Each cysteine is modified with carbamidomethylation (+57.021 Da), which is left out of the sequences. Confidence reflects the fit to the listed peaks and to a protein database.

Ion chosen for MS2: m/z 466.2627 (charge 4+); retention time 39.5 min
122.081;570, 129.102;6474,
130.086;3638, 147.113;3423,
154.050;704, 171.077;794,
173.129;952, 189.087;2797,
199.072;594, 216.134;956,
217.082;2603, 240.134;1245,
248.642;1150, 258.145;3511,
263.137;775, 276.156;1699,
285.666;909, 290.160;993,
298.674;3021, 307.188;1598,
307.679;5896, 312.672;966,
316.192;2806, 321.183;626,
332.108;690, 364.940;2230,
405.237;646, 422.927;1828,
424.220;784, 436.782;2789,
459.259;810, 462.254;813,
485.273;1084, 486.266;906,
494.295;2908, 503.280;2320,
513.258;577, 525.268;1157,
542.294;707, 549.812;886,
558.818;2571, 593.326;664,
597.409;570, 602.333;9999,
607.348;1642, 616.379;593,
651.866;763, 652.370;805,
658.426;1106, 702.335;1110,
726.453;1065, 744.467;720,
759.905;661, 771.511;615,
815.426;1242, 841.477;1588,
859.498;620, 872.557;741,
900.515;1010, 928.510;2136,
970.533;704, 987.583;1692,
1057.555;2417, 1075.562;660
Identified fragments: 129.102 -> y1-18; 130.086 -> y1-17; 147.113 -> y1; 216.134 -> b2; 258.145 -> y2-18; 276.156 -> y2; 321.183 -> b6-18^2+; 332.108 -> internal-SED; 436.782 -> y7^2+; 459.259 -> b4; 486.266 -> internal-DTIR; 494.295 -> y8^2+; 542.294 -> b5-18; 549.812 -> y9-18^2+; 558.818 -> y9^2+; 593.326 -> y10-18^2+; 602.333 -> y10^2+; 651.866 -> y11^2+; 652.370 -> y11^2+ iso1; 658.426 -> y5; 759.905 -> y13^2+; 771.511 -> y6; 872.557 -> y7; 987.583 -> y8
Leading candidate: KSKDTVSEDTIRLIEK
Estimated confidence: secure, 99%
PTMs: none
Chemical formula: C79H140N22O29
Theoretical neutral mass: 1861.0157 Da
Precursor error: +3.2 ppm
Neutral mass: 1861.022 Da

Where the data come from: Species sampled: Homo sapiens. Digestion of the proteins employed trypsin. Ion dissociation was performed by HCD.